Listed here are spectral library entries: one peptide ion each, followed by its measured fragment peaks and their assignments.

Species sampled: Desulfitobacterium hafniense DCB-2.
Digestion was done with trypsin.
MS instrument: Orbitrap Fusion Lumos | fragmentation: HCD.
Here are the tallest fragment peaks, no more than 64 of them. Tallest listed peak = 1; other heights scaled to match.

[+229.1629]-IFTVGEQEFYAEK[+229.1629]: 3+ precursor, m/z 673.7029
1627.725 : 0.10
1589.921 : 0.09
1499.607 : 0.09
1310.889 : 0.09
1268.826 : 0.10
1133.610 : 0.43 [b8+]
1112.092 : 0.11
1030.767 : 0.10
1015.537 : 0.13 [y6+]
1004.562 : 0.27 [b7+]
891.812 : 0.11
886.493 : 0.26 [y5+]
876.508 : 0.69 [b6+]
848.511 : 0.12 [a6+]
747.463 : 0.52 [b5+]
739.422 : 0.77 [y4+]
690.443 : 0.66 [b4+]
669.388 : 0.09
591.374 : 0.57 [b3+]
576.358 : 0.94 [y3+]
505.321 : 0.74 [y2+]
490.325 : 0.22 [b2+]
463.193 : 0.09
376.278 : 0.61 [y1+]
350.435 : 0.09
343.256 : 0.29 [b1+]
328.482 : 0.08
328.040 : 0.09
315.261 : 0.11 [a1+]
308.257 : 0.09
296.531 : 0.08
273.791 : 0.07
258.110 : 0.30 [internal EQ]
241.083 : 0.11
240.099 : 0.17 [internal EQ-H2O]
235.109 : 0.10 [internal YA]
230.938 : 0.08
230.178 : 0.11
230.171 : 0.66 [intact tag]
187.072 : 0.28 [internal GE]
182.342 : 0.07
179.865 : 0.08
178.253 : 1.00
173.151 : 0.09
168.187 : 0.07
167.391 : 0.08
167.331 : 0.07
159.077 : 0.09 [internal GE-CO]
155.992 : 0.08
154.617 : 0.07
145.811 : 0.07
145.768 : 0.08
138.420 : 0.09
138.416 : 0.08
136.557 : 0.09
136.447 : 0.08
136.076 : 0.42 [immonium Y]
120.507 : 0.07
120.502 : 0.08
120.497 : 0.10
120.081 : 0.66 [immonium F]
113.490 : 0.08
102.055 : 0.16 [immonium E]
101.071 : 0.09 [immonium Q]
ID confidence: 0.99

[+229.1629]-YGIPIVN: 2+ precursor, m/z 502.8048
872.547 : 0.01 [b6+]
847.473 : 0.01
773.479 : 0.20 [b5+]
745.484 : 0.14 [a5+]
731.417 : 0.01
660.396 : 0.09 [b4+]
618.333 : 0.02
616.405 : 0.03
563.342 : 1.00 [b3+]
555.409 : 0.01
535.347 : 0.32 [a3+]
519.352 : 0.01
450.257 : 0.40 [b2+]
449.273 : 0.01
442.325 : 0.02
422.262 : 0.02 [a2+]
393.235 : 0.07 [b1+]
376.278 : 0.03
365.240 : 0.03 [a1+]
343.256 : 0.03
315.260 : 0.01
299.063 : 0.02
232.130 : 0.10 [y2+]
230.171 : 0.12 [intact tag]
215.103 : 0.06 [y2-NH3+]
211.145 : 0.04 [internal IP]
183.150 : 0.07 [internal IP-CO]
178.251 : 0.07
175.119 : 0.03
159.092 : 0.01
136.076 : 0.02 [immonium Y]
133.061 : 0.31 [y1+]
120.081 : 0.02
116.071 : 0.01
ID confidence: 0.99

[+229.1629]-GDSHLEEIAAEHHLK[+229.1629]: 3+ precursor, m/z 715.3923
1993.734 : 0.09
1791.010 : 0.09
1382.686 : 0.12
1181.603 : 0.10 [b9+]
1111.587 : 0.09
1110.565 : 0.12 [b8+]
1084.568 : 0.10
997.484 : 0.24 [b7+]
979.518 : 0.10
962.493 : 0.16
886.467 : 0.39
829.446 : 0.15
825.434 : 0.21
771.439 : 0.34
763.480 : 0.11 [y4+]
739.399 : 0.10 [b5+]
668.343 : 0.15
651.379 : 0.11
626.423 : 0.42 [y3+]
626.312 : 0.18 [b4+]
614.004 : 0.08
598.318 : 0.10 [a4+]
596.333 : 0.11
595.346 : 0.14
591.308 : 0.09 [b9++]
586.282 : 0.13
565.405 : 0.10
555.787 : 0.15 [b8++]
546.778 : 0.15 [b8-H2O++]
532.449 : 0.09
520.781 : 0.35
512.267 : 0.24
499.246 : 0.42 [b7++]
498.269 : 0.79
489.363 : 0.56 [y2+]
489.253 : 0.13 [b3+]
461.259 : 0.08 [a3+]
434.725 : 0.26 [b6++]
413.548 : 0.08
402.221 : 0.17 [b2+]
376.278 : 0.61 [y1+]
371.242 : 0.12
370.203 : 0.26 [b5++]
367.232 : 0.13
329.240 : 0.11
313.715 : 0.09 [y3++]
313.660 : 0.35 [b4++]
301.244 : 0.09
301.041 : 0.09
299.662 : 0.24
297.036 : 0.10
272.173 : 0.10
255.146 : 0.15
249.672 : 0.08
248.182 : 0.14
230.171 : 0.74 [intact tag]
226.120 : 0.12
215.083 : 0.11
178.251 : 0.72
175.120 : 0.18
158.093 : 0.08
156.078 : 0.09
116.071 : 0.22
110.072 : 1.00 [immonium H]
ID confidence: 0.99

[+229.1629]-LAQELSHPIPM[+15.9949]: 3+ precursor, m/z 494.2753
871.513 : 0.57 [b6+]
853.502 : 0.25 [b6-H2O+]
784.480 : 0.37 [b5+]
759.495 : 0.11
728.461 : 0.12
688.460 : 0.18
671.396 : 0.69 [b4+]
654.368 : 0.10 [b4-NH3+]
643.402 : 0.22 [a4+]
637.432 : 0.11
617.421 : 0.13
615.378 : 0.13
596.363 : 0.14
595.862 : 0.08
542.353 : 0.54 [b3+]
504.790 : 0.15 [b7++]
504.337 : 0.38
490.793 : 0.20
489.361 : 0.08
485.330 : 0.08
481.789 : 0.08
456.341 : 0.17
447.316 : 0.18
444.269 : 0.15
435.237 : 0.12 [internal LSHP]
431.320 : 0.17
429.209 : 0.09
414.294 : 0.62 [b2+]
376.277 : 0.49
371.195 : 0.09 [internal QEL]
345.199 : 0.16
343.256 : 0.56 [b1+]
315.261 : 0.15 [a1+]
300.157 : 0.27
273.214 : 0.08
267.135 : 0.11
263.107 : 0.98 [y2+]
253.119 : 0.12
242.150 : 0.08
241.083 : 0.17
235.120 : 0.16
230.171 : 0.82 [intact tag]
229.119 : 0.40
225.099 : 0.09
221.096 : 0.18
201.124 : 0.15
199.109 : 0.70 [y2-CH4SO+]
197.104 : 0.08
183.150 : 0.30
182.082 : 0.08
178.254 : 0.57
175.120 : 0.16
171.113 : 0.19
166.087 : 0.19
166.054 : 0.39 [y1+]
159.078 : 0.11
147.113 : 0.08
143.119 : 0.14
136.076 : 0.34
120.435 : 0.07
120.081 : 0.37
116.071 : 0.07
110.072 : 1.00 [immonium H]
102.056 : 0.11 [immonium E]
ID confidence: 0.99

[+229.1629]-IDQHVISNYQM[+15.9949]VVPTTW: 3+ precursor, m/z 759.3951
1892.222 : 0.16
1377.854 : 0.14
1299.676 : 0.16
1139.633 : 0.13
935.561 : 0.14 [b6+]
822.473 : 0.16 [b5+]
813.474 : 0.25
803.553 : 0.12
723.401 : 0.24 [b4+]
676.237 : 0.17
627.850 : 0.13
586.344 : 0.15 [b3+]
569.318 : 0.19 [b3-NH3+]
568.820 : 0.17 [b8++]
529.707 : 0.13
504.250 : 0.12 [y4+]
458.283 : 0.20 [b2+]
435.584 : 0.12
417.045 : 0.11
411.740 : 0.18 [b5++]
397.890 : 0.13
390.686 : 0.12
382.084 : 0.13
336.877 : 0.12
306.146 : 0.36 [y2+]
247.970 : 0.14
244.330 : 0.12
236.712 : 0.11
230.171 : 0.19 [intact tag]
227.727 : 0.11
209.944 : 0.13
205.098 : 0.14 [y1+]
188.071 : 0.28
186.294 : 0.11
178.255 : 1.00
178.248 : 0.31
177.806 : 0.09
159.092 : 0.12 [immonium W]
156.021 : 0.10
145.796 : 0.10
145.791 : 0.12
145.743 : 0.17
145.304 : 0.11
142.668 : 0.09
139.067 : 0.09
136.538 : 0.10
136.494 : 0.09
135.233 : 0.09
122.151 : 0.09
122.062 : 0.09
120.540 : 0.08
120.490 : 0.08
120.486 : 0.09
120.418 : 0.08
120.408 : 0.08
116.071 : 0.12
115.306 : 0.08
113.468 : 0.10
110.072 : 0.12 [immonium H]
107.087 : 0.09
107.079 : 0.10
101.233 : 0.10
101.215 : 0.10
101.209 : 0.09
ID confidence: 0.98

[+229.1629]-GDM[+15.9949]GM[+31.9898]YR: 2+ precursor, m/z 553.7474
887.369 : 0.09
884.359 : 0.21
867.336 : 0.03
857.258 : 0.01
840.378 : 0.04
813.323 : 0.04
769.309 : 0.02 [b5+]
756.299 : 0.02 [y6-CH4SO+]
739.277 : 0.01
705.310 : 0.15 [b5-CH4SO+]
705.271 : 0.01 [y5+]
684.279 : 0.03
677.316 : 0.05
641.273 : 0.26 [y5-CH4SO+]
615.255 : 0.02
613.241 : 0.02
606.278 : 0.03 [b4+]
597.322 : 0.01
584.217 : 0.02
558.237 : 0.06 [y4+]
557.229 : 0.01
546.234 : 0.04
542.279 : 0.10 [b4-CH4SO+]
541.207 : 0.01 [y4-NH3+]
529.392 : 0.01
521.747 : 1.00 [p-CH4SO++]
506.236 : 0.01
485.736 : 0.03
468.742 : 0.02
463.232 : 0.01
461.735 : 0.03
415.721 : 0.02
413.515 : 0.01
408.713 : 0.01
402.220 : 0.13 [b2+]
374.225 : 0.18 [a2+]
356.215 : 0.02
338.184 : 0.02 [y2+]
330.235 : 0.05
327.423 : 0.01
321.157 : 0.08 [y2-NH3+]
304.098 : 0.02
299.107 : 0.02
287.193 : 0.02 [b1+]
260.205 : 0.02
259.198 : 0.01 [a1+]
230.171 : 0.06 [intact tag]
206.093 : 0.03
201.124 : 0.01
193.733 : 0.01
178.253 : 0.11
175.120 : 0.10 [y1+]
167.042 : 0.01
159.101 : 0.02
158.093 : 0.04 [y1-NH3+]
146.082 : 0.02
136.076 : 0.11 [immonium Y]
136.043 : 0.03
116.071 : 0.03
115.087 : 0.01
112.087 : 0.02 [immonium R-NH3]
110.072 : 0.02
ID confidence: 0.90